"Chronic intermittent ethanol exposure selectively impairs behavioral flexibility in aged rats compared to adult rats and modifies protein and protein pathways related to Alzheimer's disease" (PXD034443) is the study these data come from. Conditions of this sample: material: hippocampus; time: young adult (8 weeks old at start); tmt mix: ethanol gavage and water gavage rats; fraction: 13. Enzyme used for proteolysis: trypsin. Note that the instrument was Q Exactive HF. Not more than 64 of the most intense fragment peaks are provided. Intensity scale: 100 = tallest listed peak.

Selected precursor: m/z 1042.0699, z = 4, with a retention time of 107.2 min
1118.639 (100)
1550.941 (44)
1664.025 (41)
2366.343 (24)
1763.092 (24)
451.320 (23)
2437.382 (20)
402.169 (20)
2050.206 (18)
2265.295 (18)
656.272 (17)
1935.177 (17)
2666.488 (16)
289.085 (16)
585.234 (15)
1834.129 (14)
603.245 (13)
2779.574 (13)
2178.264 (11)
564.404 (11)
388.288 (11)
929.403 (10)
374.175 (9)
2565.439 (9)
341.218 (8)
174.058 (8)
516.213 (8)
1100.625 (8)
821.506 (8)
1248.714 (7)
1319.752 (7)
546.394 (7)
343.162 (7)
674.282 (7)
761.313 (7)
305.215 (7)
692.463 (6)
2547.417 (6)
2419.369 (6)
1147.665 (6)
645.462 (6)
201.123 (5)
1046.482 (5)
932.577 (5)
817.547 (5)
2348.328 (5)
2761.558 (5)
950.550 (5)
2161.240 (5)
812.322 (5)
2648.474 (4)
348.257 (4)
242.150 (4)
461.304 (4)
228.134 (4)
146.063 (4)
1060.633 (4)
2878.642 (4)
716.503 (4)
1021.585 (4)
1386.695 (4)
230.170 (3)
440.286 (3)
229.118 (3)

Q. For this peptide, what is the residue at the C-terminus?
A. K (lysine).

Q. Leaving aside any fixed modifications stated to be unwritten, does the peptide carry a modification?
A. Yes. Mods: acetylation on the N-terminus, a TMTpro tag on K26 and a TMTpro tag on K33.

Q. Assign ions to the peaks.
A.
* 451.32 = y1 +K(tmtpro)
* 564.40 = y2 +L
* 692.46 = y3 +Q
* 821.51 = y4 +E
* 950.55 = y5 +E
* 1021.59 = y6 +A
* 1118.64 = y7 +P
* 1550.94 = y8 +K(tmtpro)
* 1664.03 = y9 +L
* 1763.09 = y10 +V
* 1834.13 = y11 +A
* 1935.18 = y12 +T
* 2050.21 = y13 +D
* 2178.26 = y14 +Q
* 2265.30 = y15 +S
* 2366.34 = y16 +T
* 2437.38 = y17 +A
* 2565.44 = y18 +Q
* 2666.49 = y19 +T
* 2779.57 = y20 +L
* 2878.64 = y21 +V
* 174.06 = b1 +(ac)-M
* 289.09 = b2 +D
* 402.17 = b3 +L
* 516.21 = b4 +N
* 603.25 = b5 +S
* 674.28 = b6 +A
* 761.31 = b7 +S
* 1046.48 = b10 +SVV
* 1386.70 = b13 +LQV
* 546.39 = y2-H2O
* 1100.63 = y7-H2O
* 2161.24 = y14-NH3
* 2348.33 = y16-H2O
* 2419.37 = y17-H2O
* 2547.42 = y18-H2O
* 2648.47 = y19-H2O
* 2761.56 = y20-H2O
* 585.23 = b5-H2O
* 656.27 = b6-H2O
* 929.40 = b9-H2O
* 146.06 = a1
* 374.18 = a3
* 201.12 = int(DL-CO)
* 228.13 = int(LN)
* 229.12 = int(DL)
* 242.15 = int(LQ)
* 341.22 = int(VLQ)
* 343.16 = int(DLN)
* 440.29 = int(VVLQ)
* 645.46 = int(VLK(tmtpro))
* 716.50 = int(AVLK(tmtpro))
* 305.22 = tag ion

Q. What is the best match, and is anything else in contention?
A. (ac)-MDLNSASSVVLQVLTQATSQDTAVLK(tmtpro)PAEEQLK(tmtpro) (firm)

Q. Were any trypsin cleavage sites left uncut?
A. No.

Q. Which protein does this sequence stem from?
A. Importin N-terminal domain-containing protein (Ipo11, A0ABK0LEZ4), residues 1 to 33; the same sequence is also encoded elsewhere (other genes: 2).